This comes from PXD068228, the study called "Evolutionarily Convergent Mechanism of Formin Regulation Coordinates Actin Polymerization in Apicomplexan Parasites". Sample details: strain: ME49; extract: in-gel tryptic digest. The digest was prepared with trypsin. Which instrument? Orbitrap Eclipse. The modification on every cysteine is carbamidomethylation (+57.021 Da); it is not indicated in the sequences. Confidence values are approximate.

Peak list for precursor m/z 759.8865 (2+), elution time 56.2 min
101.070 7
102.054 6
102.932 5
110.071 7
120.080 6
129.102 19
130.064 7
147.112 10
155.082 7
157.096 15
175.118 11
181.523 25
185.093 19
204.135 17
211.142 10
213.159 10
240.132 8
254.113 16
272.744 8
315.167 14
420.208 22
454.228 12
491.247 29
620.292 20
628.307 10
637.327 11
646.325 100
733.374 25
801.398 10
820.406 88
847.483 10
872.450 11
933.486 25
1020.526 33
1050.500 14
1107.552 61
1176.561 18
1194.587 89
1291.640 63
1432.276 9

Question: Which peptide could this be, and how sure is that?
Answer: {"GGLPSSSLSLEASEGK": "99%"}

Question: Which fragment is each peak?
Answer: 102.054 -> imm(E), 129.102 -> y1-18, 147.112 -> y1, 157.096 -> int(PS-28), 185.093 -> int(PS), 204.135 -> y2, 315.167 -> y3-18, 420.208 -> y4, 491.247 -> y5, 620.292 -> y6, 646.325 -> y13(2+), 733.374 -> y7, 820.406 -> y8, 933.486 -> y9, 1020.526 -> y10, 1107.552 -> y11, 1194.587 -> y12, 1291.640 -> y13

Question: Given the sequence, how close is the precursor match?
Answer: The calculated value is m/z 759.8859, and the resulting error is +0.7 ppm.

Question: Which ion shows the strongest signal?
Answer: m/z 646.325, ion y13(2+), the last 13 residues (PSSSLSLEASEGK), charge 2+.

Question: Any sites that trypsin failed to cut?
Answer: None were missed.